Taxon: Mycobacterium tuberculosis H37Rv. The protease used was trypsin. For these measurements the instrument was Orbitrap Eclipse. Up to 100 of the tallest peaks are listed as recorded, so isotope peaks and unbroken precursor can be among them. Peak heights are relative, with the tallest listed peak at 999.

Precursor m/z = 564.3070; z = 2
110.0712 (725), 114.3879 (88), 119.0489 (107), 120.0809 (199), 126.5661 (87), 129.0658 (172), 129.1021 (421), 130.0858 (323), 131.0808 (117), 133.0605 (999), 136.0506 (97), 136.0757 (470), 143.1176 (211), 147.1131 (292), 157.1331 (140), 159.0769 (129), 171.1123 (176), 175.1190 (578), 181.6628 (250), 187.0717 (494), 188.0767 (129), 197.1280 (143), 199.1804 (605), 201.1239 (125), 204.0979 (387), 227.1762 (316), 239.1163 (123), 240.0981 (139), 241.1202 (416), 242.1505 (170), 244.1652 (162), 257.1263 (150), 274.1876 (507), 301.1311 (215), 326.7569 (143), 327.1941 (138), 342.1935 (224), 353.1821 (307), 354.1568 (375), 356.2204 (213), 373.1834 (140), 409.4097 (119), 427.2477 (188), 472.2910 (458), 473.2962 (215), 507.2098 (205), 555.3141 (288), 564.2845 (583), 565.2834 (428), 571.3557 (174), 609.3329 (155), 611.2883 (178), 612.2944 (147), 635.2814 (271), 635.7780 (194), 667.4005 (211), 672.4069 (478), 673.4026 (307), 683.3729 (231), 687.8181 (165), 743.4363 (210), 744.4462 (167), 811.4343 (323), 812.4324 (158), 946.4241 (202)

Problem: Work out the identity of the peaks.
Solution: 133.0605 -> y1; 187.0717 -> y2-17; 188.0767 -> y2-17 13C; 199.1804 -> a2; 204.0979 -> y2; 227.1762 -> b2; 356.2204 -> b3; 427.2477 -> b4; 555.3141 -> b5; 683.3729 -> b6; 811.4343 -> b7; 812.4324 -> b7 13C

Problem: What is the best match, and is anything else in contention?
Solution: LLEAQQQLAN (99%)

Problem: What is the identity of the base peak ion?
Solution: m/z 133.0605 is assigned as y1, that is, the last residue (N), charge 1+.